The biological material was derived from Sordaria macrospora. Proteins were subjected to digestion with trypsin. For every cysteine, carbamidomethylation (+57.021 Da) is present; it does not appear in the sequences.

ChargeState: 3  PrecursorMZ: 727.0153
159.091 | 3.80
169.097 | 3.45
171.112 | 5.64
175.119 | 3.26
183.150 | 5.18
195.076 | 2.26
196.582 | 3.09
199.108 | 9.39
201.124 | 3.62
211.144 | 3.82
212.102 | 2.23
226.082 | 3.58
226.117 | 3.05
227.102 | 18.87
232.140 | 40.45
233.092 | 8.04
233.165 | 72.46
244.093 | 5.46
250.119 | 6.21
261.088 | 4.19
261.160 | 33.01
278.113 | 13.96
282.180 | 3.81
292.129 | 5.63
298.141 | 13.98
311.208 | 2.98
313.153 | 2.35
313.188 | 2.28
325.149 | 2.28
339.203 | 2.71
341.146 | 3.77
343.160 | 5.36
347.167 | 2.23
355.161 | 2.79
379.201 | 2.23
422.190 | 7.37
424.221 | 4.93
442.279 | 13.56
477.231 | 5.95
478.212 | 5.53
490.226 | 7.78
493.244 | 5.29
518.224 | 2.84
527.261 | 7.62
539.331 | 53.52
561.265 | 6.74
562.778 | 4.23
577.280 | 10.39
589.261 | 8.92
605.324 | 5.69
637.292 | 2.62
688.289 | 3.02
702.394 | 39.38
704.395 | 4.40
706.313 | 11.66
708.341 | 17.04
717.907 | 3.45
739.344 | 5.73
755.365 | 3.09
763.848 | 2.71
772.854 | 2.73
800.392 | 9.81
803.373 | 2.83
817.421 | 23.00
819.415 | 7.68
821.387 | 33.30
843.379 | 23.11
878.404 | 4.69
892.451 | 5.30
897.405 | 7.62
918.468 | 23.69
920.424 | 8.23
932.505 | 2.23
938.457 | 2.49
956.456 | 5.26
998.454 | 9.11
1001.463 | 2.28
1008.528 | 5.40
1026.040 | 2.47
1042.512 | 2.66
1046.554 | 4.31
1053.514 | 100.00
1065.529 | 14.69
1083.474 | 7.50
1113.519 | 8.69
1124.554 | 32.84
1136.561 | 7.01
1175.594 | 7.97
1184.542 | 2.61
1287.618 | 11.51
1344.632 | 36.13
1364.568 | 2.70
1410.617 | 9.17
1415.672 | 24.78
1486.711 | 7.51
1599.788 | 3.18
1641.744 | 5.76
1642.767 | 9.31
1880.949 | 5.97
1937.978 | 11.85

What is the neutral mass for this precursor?
2178.024 Da, which is the difference m/z − 1.00728 multiplied by 3.

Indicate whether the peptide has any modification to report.
No modification to report.

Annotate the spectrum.
175.119 y1
232.140 y2
347.167 y3
478.212 y4
577.280 y5
706.313 y6
843.379 y7
422.190 y7^2
956.456 y8
1053.514 y9
527.261 y9^2
1124.554 y10
562.778 y10^2
1287.618 y11
1344.632 y12
1415.672 y13
708.341 y13^2
772.854 y14^2
821.387 y15^2
878.404 y16^2
261.160 b2
424.221 b3
938.457 y8-H2O
763.848 y14-H2O^2
233.165 a2
169.097 int(AP)
183.150 int(PI-CO)
199.108 int(PE-CO)
211.144 int(PI)
212.102 int(NP)
227.102 int(PE)
250.119 int(YN-CO)
278.113 int(YN)
282.180 int(API)
292.129 int(AGY)
298.141 int(PEA)
341.146 int(NPE)
355.161 int(PEAG)
518.224 int(PEAGY)
589.261 int(PEAGYA)

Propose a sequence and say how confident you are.
FIYNPEAGYAPIHEVMDGR
ID confidence: almost certain, 99%
Alternative assignments: none

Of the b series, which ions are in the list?
b2 and b3.

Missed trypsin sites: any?
None.

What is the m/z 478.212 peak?
m/z 478.212 = y4; the last 4 residues (MDGR), charge 1+.